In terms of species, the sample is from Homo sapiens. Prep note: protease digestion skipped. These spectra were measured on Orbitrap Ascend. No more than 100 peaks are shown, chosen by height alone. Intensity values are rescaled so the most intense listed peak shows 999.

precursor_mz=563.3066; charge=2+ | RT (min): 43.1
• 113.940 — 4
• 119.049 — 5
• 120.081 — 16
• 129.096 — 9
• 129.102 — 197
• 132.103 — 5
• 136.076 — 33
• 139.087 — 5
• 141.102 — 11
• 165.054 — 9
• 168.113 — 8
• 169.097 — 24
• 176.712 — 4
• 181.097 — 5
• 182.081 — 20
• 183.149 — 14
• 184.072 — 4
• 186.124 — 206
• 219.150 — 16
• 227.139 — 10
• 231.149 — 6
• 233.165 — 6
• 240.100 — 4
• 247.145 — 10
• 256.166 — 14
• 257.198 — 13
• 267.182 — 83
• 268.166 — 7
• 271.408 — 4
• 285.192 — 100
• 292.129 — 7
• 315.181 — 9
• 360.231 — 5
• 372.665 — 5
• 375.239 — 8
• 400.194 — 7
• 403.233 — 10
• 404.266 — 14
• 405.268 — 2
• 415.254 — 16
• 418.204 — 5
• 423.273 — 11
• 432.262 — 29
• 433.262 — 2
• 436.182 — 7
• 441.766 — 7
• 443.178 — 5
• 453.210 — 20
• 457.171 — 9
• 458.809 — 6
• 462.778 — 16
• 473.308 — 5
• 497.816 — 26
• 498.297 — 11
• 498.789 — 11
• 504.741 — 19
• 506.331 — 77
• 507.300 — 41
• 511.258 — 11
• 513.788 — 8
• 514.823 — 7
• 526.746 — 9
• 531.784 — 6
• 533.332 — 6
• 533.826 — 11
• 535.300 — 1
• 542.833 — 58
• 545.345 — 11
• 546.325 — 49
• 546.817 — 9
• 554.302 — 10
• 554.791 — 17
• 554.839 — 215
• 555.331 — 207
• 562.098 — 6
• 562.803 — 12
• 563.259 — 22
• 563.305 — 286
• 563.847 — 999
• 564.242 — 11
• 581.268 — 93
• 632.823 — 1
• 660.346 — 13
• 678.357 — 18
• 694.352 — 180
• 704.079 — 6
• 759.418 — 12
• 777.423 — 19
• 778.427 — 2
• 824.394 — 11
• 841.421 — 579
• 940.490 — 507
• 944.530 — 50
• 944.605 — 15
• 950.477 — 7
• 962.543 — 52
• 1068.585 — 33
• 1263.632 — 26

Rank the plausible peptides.
* GKVFIQRDY [almost certain, 99%]

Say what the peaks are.
182.081,y1+
453.210,y3+
581.268,y4+
694.352,y5+
841.421,y6+
940.490,y7+
1068.585,y8+
186.124,b2+
285.192,b3+
432.262,b4+
545.345,b5+
415.254,b7++
944.530,b8+
436.182,y3-NH3+
563.259,y4-H2O+
824.394,y6-NH3+
168.113,b2-H2O+
169.097,b2-NH3+
267.182,b3-H2O+
268.166,b3-NH3+
257.198,a3+
404.266,a4+
554.302,precursor-H2O++
554.791,precursor-NH3++
563.305,precursor++
219.150,int(VF-CO)
247.145,int(VF)
360.231,int(VFI)
375.239,int(KVF)
400.194,int(QRD)
120.081,Imm-F
136.076,Imm-Y
405.268,a4+ 13C
433.262,b4+ 13C